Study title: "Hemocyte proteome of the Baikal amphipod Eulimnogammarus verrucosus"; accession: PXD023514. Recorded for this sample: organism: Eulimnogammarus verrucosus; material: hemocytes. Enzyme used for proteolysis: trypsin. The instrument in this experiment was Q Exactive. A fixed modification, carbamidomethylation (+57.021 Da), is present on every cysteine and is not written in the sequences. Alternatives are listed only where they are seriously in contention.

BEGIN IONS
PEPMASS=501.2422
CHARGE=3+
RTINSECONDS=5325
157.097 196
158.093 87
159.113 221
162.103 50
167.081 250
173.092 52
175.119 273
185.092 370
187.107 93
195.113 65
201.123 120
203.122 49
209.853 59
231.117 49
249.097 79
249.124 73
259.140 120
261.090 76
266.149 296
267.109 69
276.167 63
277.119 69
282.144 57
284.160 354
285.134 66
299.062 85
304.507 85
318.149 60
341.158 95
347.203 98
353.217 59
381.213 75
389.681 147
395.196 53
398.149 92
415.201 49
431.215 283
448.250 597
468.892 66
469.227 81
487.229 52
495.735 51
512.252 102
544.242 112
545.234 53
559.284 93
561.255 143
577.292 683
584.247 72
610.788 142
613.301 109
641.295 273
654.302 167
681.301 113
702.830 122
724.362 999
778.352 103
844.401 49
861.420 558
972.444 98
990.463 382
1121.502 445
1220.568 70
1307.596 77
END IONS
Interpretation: PPSVMEHFETATR
How sure: 99%
Could also be: none
Modifications: none | Elemental formula: C65H100N18O21S | Monoisotopic mass: 1500.7031 Da | Precursor mass error: +1.1 ppm | Matched intensity: 93% | Precursor neutral mass: 1500.705 Da | Termini: one end was not made by the enzyme | Order taken from the database: none
Assigned peaks:
- internal PS-CO, 157.097
- y(1)-NH3, 158.093
- internal SV-CO, 159.113
- internal PS-H2O, 167.081
- internal TA, 173.092
- y(1), 175.119
- internal PS, 185.092
- internal SV, 187.107
- b(2), 195.113
- internal VM-CO, 203.122
- internal VM, 231.117
- internal EH-H2O, 249.097
- internal FE-CO, 249.124
- y(2)-NH3, 259.140
- internal ME, 261.090
- internal PSV-H2O, 266.149
- internal EH, 267.109
- y(2), 276.167
- internal FE, 277.119
- b(3), 282.144
- internal PSV, 284.160
- internal HF, 285.134
- internal SVM, 318.149
- y(3), 347.203
- a(4), 353.217
- b(4), 381.213
- b(7)++, 389.681
- internal MEH, 398.149
- internal PSVM, 415.201
- y(7)++, 431.215
- y(4), 448.250
- y(12)+++, 468.892
- y(12)+++ M+1, 469.227
- y(8)++, 495.735
- b(5), 512.252
- internal PSVME, 544.242
- y(5)-H2O, 559.284
- y(9)++, 561.255
- y(5), 577.292
- y(10)++, 610.788
- a(6), 613.301
- b(6), 641.295
- y(11)++, 654.302
- internal PSVMEH, 681.301
- y(12)++, 702.830
- y(6), 724.362
- b(7), 778.352
- y(7)-NH3, 844.401
- y(7), 861.420
- y(8)-H2O, 972.444
- y(8), 990.463
- y(9), 1121.502
- y(10), 1220.568
- y(11), 1307.596